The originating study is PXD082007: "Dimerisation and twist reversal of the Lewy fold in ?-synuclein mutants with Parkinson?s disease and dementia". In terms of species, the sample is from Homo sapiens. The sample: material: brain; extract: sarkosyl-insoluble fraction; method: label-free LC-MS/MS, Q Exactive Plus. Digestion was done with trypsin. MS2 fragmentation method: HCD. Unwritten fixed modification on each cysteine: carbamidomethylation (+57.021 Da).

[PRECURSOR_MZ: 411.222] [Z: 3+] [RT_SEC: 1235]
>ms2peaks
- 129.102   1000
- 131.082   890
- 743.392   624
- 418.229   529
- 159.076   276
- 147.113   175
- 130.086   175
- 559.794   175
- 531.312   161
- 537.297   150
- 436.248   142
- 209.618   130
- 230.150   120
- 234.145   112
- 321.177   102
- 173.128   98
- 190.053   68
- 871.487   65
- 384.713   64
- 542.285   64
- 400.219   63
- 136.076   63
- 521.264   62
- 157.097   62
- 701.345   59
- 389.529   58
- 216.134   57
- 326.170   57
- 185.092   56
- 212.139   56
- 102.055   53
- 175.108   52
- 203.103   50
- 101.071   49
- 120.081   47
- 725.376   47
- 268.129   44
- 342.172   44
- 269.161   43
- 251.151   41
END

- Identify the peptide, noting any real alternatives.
  #1 SATTKPDIPSSK - 0.99

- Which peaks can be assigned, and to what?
  147.113 -> y1; 234.145 -> y2; 321.177 -> y3; 418.229 -> y4; 209.618 -> y4 2+; 531.312 -> y5; 743.392 -> y7; 871.487 -> y8; 436.248 -> y8 2+; 537.297 -> y10 2+; 159.076 -> b2; 701.345 -> b7; 129.102 -> y1-H2O; 130.086 -> y1-NH3; 216.134 -> y2-H2O; 400.219 -> y4-H2O; 725.376 -> y7-H2O; 342.172 -> b7-H2O 2+; 131.082 -> a2; 157.097 -> int PS-CO; 175.108 -> int TT-CO; 185.092 -> int PS; 203.103 -> int TT; 212.139 -> int TK-H2O; 230.150 -> int TK; 326.170 -> int PDI

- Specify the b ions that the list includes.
  b2 and b7.